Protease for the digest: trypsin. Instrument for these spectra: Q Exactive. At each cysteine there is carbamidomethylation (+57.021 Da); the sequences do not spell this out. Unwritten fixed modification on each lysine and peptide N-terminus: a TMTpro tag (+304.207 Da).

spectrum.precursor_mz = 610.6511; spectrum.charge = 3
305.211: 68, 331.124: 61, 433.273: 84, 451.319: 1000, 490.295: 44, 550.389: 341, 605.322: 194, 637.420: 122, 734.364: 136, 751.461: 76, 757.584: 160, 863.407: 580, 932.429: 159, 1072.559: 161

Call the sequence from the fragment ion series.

Precursor (3+) at m/z 610.6511: neutral mass 1828.931 Da.

The y ions, taken from the C-terminus, build up from water plus a proton (19.018):
y1 451.319: +432.301 = K(+304.21)
y2 550.389: +99.070 = V
y3 637.420: +87.031 = S
y4 751.461: +114.041 = N
Step from the final y ion to the whole peptide (MH+): 1078.48 = residues left unassigned

Here is the b series, read from the N-terminus and starting from a proton (1.007):
b1 433.273: +432.266 = Q with the terminal +304.21
b2 490.295: +57.022 = G
b3 605.322: +115.027 = D
b4 734.364: +129.042 = E
b5 863.407: +129.043 = E

Between the cleavages of b 863.407 and y 751.461, by the precursor mass: 216.08 = a gap consistent with D + T, or E + S

Partial sequence: QGDEE[216.08 Da]NSVK.

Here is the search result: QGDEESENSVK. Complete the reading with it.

216.08: SE, 216.075 by calculation
The whole peptide comes to 1828.930 Da, against 1828.931 measured.

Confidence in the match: firm, 99%
Explained peaks: 331.124 [internal-SEN]; 433.273 [b1+]; 451.319 [y1+]; 490.295 [b2+]; 550.389 [y2+]; 605.322 [b3+]; 637.420 [y3+]; 734.364 [b4+]; 751.461 [y4+]; 863.407 [b5+]; 932.429 [b6-H2O+]